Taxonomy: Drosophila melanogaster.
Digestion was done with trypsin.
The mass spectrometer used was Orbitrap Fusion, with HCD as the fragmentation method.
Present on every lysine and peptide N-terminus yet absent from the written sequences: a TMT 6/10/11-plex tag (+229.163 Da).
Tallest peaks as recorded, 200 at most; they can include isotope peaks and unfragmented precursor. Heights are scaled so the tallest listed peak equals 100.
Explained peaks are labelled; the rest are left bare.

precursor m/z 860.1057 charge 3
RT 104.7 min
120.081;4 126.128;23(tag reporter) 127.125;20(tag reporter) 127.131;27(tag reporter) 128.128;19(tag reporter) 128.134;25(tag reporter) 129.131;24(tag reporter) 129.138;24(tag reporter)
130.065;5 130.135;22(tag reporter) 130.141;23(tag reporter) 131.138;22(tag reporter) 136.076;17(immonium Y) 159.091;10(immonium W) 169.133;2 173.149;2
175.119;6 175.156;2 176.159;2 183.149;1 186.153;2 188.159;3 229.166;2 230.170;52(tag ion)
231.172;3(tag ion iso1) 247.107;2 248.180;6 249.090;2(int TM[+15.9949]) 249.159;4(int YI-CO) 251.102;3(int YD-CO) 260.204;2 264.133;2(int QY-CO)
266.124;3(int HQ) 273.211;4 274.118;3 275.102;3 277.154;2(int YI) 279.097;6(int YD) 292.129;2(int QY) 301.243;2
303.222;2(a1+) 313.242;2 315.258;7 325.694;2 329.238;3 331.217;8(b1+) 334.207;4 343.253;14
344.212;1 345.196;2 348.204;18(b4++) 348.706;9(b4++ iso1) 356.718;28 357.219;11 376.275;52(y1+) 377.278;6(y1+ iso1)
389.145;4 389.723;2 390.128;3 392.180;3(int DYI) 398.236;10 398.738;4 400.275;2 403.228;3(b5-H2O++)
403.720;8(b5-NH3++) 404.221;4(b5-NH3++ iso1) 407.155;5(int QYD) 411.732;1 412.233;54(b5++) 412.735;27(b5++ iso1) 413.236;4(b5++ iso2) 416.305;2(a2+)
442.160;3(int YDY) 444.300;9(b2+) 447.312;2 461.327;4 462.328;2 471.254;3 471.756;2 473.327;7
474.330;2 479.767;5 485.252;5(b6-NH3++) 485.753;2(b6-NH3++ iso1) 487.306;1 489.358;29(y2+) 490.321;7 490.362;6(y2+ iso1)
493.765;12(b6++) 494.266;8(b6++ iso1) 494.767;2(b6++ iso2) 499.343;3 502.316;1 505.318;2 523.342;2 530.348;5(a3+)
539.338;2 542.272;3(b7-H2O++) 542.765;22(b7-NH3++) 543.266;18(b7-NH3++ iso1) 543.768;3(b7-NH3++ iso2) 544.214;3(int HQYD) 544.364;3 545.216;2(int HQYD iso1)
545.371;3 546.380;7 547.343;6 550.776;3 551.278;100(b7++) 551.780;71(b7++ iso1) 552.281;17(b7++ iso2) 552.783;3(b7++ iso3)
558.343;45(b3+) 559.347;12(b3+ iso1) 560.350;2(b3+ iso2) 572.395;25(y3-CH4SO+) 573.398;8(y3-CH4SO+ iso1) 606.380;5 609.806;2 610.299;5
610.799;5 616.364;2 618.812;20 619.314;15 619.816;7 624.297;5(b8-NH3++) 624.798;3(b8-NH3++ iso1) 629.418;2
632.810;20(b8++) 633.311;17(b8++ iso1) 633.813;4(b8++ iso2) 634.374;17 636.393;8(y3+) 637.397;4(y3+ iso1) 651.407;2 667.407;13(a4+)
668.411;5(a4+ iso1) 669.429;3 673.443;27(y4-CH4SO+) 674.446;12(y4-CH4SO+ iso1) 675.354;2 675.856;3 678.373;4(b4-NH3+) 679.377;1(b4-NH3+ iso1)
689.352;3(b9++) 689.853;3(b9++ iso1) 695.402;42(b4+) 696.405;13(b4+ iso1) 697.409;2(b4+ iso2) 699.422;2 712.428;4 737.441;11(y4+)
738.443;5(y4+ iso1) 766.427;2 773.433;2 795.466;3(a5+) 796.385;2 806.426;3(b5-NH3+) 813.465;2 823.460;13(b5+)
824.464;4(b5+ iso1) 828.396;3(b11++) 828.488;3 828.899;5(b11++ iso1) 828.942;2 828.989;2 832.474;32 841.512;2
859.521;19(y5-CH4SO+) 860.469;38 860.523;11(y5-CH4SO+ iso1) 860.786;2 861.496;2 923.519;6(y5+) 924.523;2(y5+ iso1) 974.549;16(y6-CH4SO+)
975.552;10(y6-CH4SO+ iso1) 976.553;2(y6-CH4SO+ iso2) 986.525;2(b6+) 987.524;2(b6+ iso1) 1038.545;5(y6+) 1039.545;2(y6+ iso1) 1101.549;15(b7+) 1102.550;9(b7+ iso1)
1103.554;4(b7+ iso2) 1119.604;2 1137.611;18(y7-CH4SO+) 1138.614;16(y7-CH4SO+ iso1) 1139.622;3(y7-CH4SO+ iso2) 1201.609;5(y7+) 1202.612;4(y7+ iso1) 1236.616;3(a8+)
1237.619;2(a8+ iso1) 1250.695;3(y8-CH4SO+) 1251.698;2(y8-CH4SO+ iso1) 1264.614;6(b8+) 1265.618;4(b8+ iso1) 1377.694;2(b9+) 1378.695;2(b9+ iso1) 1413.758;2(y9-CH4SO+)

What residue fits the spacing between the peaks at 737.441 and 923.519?
The observed gap, 186.078, agrees with the residue mass of tryptophan (W), 186.079.

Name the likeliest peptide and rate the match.
TLNHQYDYIYDWTM[+15.9949]LK - 99%

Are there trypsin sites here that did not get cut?
Missed cleavages: none.

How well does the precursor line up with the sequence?
Error in ppm: -1.0 (calculated m/z 860.1066).

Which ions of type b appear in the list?
b1, b2, b3, b4, b5, b6, b7, b8, b9 and b11.

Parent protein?
Casein kinase I isoform alpha (CkIalpha, P54367), residues 290 to 305.